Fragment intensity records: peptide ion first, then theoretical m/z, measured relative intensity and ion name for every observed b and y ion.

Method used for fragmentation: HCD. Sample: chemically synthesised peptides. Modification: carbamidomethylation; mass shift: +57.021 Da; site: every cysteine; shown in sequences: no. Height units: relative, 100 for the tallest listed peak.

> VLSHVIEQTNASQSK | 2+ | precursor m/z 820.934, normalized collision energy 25
(147.113,4)(y1) (213.160,5)(b2)
(234.145,11)(y2) (362.203,6)(y3)
(437.251,36)(b4) (449.235,16)(y4)
(520.273,4)(y5) (536.319,58)(b5)
(634.315,9)(y6) (649.403,30)(b6)
(671.341,47)(y12^2) (714.857,79)(y13^2)
(735.363,16)(y7) (747.881,4)(b14^2)
(771.400,9)(y14^2) (778.446,17)(b7)
(863.422,19)(y8) (906.504,8)(b8)
(992.464,44)(y9) (1007.552,5)(b9)
(1105.548,100)(y10) (1192.632,14)(b11)
(1204.617,39)(y11) (1341.676,5)(y12)
(1407.723,9)(b13) (1428.708,8)(y13)

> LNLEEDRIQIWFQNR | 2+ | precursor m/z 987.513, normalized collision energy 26
(175.119,13)(y1) (228.134,5)(b2)
(564.289,8)(y4) (630.852,100)(y9^2)
(688.365,21)(y10^2) (750.368,11)(y5)
(752.886,19)(y11^2) (863.452,4)(y6)
(870.432,5)(b7) (873.950,4)(y13^2)
(991.511,11)(y7) (1104.595,4)(y8)
(1111.574,3)(b9) (1224.658,9)(b10)
(1410.738,3)(b11) (1685.865,4)(b13)

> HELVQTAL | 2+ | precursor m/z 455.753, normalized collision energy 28
(132.102,59)(y1) (203.139,41)(y2)
(240.134,5)(b4^2) (267.109,25)(b2)
(304.164,38)(b5^2) (354.687,22)(b6^2)
(380.193,36)(b3) (479.261,100)(b4)
(607.320,75)(b5) (708.367,56)(b6)
(779.405,30)(b7)

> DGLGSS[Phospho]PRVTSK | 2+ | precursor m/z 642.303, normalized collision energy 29
(147.113,29)(y1) (173.056,9)(b2)
(234.145,46)(y2) (286.140,37)(b3)
(335.193,43)(y3) (343.161,20)(b4)
(434.261,8)(y4) (499.737,40)(y9^2)
(556.279,35)(y10^2) (687.415,100)(y6)
(854.413,11)(y7) (941.445,20)(y8)
(949.414,15)(b9) (998.467,69)(y9)
(1050.462,8)(b10)

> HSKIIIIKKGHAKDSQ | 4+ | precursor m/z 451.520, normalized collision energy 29
(147.076,20)(y1) (177.100,2)(b3^2)
(225.098,20)(b2) (233.642,8)(b4^2)
(234.108,8)(y2) (290.184,43)(b5^2)
(343.167,7)(y6^2) (346.726,18)(b6^2)
(349.135,2)(y3) (353.193,20)(b3)
(371.212,6)(y10^3) (371.678,4)(y7^2)
(403.268,3)(b7^2) (408.907,14)(y11^3)
(419.271,18)(b11^3) (442.950,7)(b12^3)
(446.602,15)(y12^3) (466.277,30)(b4)
(477.230,5)(y4) (484.296,4)(y13^3)
(485.649,5)(b13^3) (499.773,48)(y9^2)
(523.991,10)(b14^3) (526.995,4)(y14^3)
(531.363,3)(b9^2) (548.267,18)(y5)
(553.002,31)(b15^3) (556.005,15)(y15^3)
(556.315,100)(y10^2) (559.874,4)(b10^2)
(579.361,33)(b5) (612.857,87)(y11^2)
(663.922,2)(b12^2) (669.399,19)(y12^2)
(685.326,4)(y6) (692.445,13)(b6)
(725.941,8)(y13^2) (742.348,13)(y7)
(805.529,4)(b7) (870.443,12)(y8)
(998.538,5)(y9)

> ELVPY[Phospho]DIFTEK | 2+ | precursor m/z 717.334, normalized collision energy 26
(243.134,19)(b2) (342.202,4)(b3)
(546.736,100)(y8^2) (596.270,22)(y9^2)
(1092.465,35)(y8) (1191.533,2)(y9)

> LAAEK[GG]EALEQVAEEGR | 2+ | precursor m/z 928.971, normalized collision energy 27
(175.119,5)(y1) (185.128,13)(b2)
(232.140,24)(y2) (256.166,12)(b3)
(361.183,29)(y3) (385.208,10)(b4)
(490.226,30)(y4) (561.263,68)(y5)
(627.346,32)(b5) (660.331,31)(y6)
(736.871,35)(y12^2) (756.389,37)(b6)
(788.390,47)(y7) (801.392,23)(y13^2)
(813.404,2)(b14^2) (827.426,27)(b7)
(836.910,57)(y14^2) (872.429,31)(y15^2)
(917.432,86)(y8) (940.510,28)(b8)
(1030.516,67)(y9) (1069.552,16)(b9)
(1101.553,100)(y10) (1197.611,10)(b10)
(1230.596,90)(y11) (1296.679,16)(b11)
(1367.717,8)(b12) (1472.734,23)(y12)
(1496.759,6)(b13) (1601.777,5)(y13)
(1625.802,4)(b14) (1672.814,4)(y14)
(1682.823,1)(b15)

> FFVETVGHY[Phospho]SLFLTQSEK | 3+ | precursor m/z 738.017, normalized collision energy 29
(147.113,7)(y1) (295.144,56)(b2)
(363.187,9)(y3) (394.213,4)(b3)
(491.246,5)(y4) (523.255,3)(b4)
(592.294,25)(y5) (624.260,3)(b10^2)
(705.378,30)(y6) (716.829,8)(y11^2)
(745.340,26)(y12^2) (794.874,9)(y13^2)
(845.398,33)(y14^2) (852.446,22)(y7)
(909.919,22)(y15^2) (959.453,100)(y16^2)
(1032.988,19)(y17^2) (1052.562,3)(y9)
(1247.513,4)(b10) (1295.592,4)(y10)
(1360.597,5)(b11) (1489.672,4)(y12)

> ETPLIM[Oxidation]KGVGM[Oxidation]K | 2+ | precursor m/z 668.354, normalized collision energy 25
(553.309,100)(y10^2) (603.833,5)(y11^2)
(782.390,5)(y7) (1105.611,11)(y10)

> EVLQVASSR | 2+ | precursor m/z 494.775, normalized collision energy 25
(175.119,3)(y1) (229.118,38)(b2)
(262.151,5)(y2) (342.202,8)(b3)
(349.183,25)(y3) (380.719,29)(y7^2)
(420.220,91)(y4) (430.253,1)(y8^2)
(470.261,10)(b4) (519.289,100)(y5)
(569.329,5)(b5) (640.366,1)(b6)
(647.347,71)(y6) (760.431,69)(y7)

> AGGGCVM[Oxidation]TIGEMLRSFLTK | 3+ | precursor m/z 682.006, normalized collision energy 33
(129.066,17)(b2) (147.113,16)(y1)
(186.087,8)(b3) (243.109,12)(b4)
(248.160,23)(y2) (361.245,5)(y3)
(403.139,9)(b5) (498.289,5)(y8^2)
(502.208,3)(b6) (562.810,5)(y9^2)
(591.321,36)(y10^2) (647.863,23)(y11^2)
(698.387,55)(y12^2) (751.446,5)(y6)
(771.905,100)(y13^2) (821.439,60)(y14^2)
(864.530,2)(y7) (901.454,17)(y15^2)
(929.965,13)(y16^2) (958.476,10)(y17^2)
(986.986,11)(y18^2) (995.571,6)(y8)
(1124.613,3)(y9) (1181.635,27)(y10)
(1294.719,8)(y11) (1395.766,5)(y12)

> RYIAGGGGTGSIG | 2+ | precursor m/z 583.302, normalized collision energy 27
(189.123,49)(y2) (276.155,5)(y3)
(320.172,3)(b2) (333.177,4)(y4)
(338.182,2)(b7^2) (366.693,4)(b8^2)
(417.217,31)(b9^2) (433.256,21)(b3)
(434.225,1)(y5) (445.728,13)(b10^2)
(489.244,36)(b11^2) (491.246,1)(y6)
(504.293,21)(b4) (545.786,2)(b12^2)
(548.267,1)(y7) (561.314,7)(b5)
(605.289,1)(y8) (618.336,7)(b6)
(662.310,4)(y9) (675.357,9)(b7)
(732.379,18)(b8) (833.426,19)(b9)
(846.432,2)(y11) (890.448,28)(b10)
(977.480,100)(b11)

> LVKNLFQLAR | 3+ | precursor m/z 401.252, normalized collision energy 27
(175.119,19)(y1) (180.124,3)(y3^2)
(213.160,36)(b2) (246.156,40)(y2)
(359.240,100)(y3) (455.298,15)(b4)
(487.299,70)(y4) (495.298,16)(y8^2)
(568.382,16)(b5) (634.367,41)(y5)
(715.450,8)(b6) (747.451,18)(y6)
(843.509,5)(b7)

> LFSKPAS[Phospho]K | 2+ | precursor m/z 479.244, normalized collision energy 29
(147.113,33)(y1) (261.160,100)(b2)
(348.192,14)(b3) (482.201,22)(y4)
(697.328,35)(y6)